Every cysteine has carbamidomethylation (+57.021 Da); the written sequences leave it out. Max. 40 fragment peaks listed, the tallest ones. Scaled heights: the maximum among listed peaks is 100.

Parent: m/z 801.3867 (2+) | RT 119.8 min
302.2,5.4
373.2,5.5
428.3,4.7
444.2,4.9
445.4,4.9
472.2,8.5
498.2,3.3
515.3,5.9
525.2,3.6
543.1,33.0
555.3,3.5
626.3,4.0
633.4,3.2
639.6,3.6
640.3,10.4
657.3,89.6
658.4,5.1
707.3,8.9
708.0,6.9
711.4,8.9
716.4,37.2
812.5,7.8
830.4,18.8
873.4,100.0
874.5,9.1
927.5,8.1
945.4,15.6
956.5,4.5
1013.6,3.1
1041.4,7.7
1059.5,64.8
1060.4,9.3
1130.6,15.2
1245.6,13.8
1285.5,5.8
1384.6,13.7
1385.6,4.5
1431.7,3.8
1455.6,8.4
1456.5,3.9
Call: AVWDAWTDPDQVAK (99%)
Calculated mass: 1600.7522 Da
Protein: Activator of Hsp90 ATPase homologue 1/2-like C-terminal domain-containing protein (B9G79_01250, A0A1Z3N489)
Species: Bdellovibrio bacteriovorus
Order taken from the database: A1-V2, P9-D10
Fragment annotation:
* 445.4 = y(4)
* 657.3 = y(6)
* 873.4 = y(8)
* 1059.5 = y(9)
* 1130.6 = y(10)
* 1245.6 = y(11)
* 1431.7 = y(12)
* 716.4 = y(12)^2+
* 472.2 = b(4)
* 543.1 = b(5)
* 830.4 = b(7)
* 945.4 = b(8)
* 1285.5 = b(11)
* 1384.6 = b(12)
* 1455.6 = b(13)
* 428.3 = y(4)-17
* 640.3 = y(6)-17
* 1041.4 = y(9)-18
* 707.3 = y(12)-18^2+
* 525.2 = b(5)-18
* 711.4 = b(6)-18
* 812.5 = b(7)-18
* 927.5 = b(8)-18
* 444.2 = a(4)
* 515.3 = a(5)
* 658.4 = y(6) iso1
* 874.5 = y(8) iso1
* 1060.4 = y(9) iso1
* 1385.6 = b(12) iso1
* 1456.5 = b(13) iso1

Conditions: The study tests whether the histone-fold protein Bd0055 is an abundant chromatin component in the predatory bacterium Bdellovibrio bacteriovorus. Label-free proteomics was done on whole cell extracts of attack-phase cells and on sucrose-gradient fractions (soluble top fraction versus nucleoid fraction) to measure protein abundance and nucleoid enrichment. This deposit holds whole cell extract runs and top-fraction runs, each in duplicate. Conditions of this sample: organism: Bdellovibrio bacteriovorus; material: cells; extract: sucrose gradient top fraction (soluble cytosolic proteins); method: LTQ Orbitrap Velos, CID, 120 min stepped gradient. Peptides were generated by digestion with trypsin. Fragmented using CID. Fragments were measured at unit resolution, so match them within 0.5 m/z.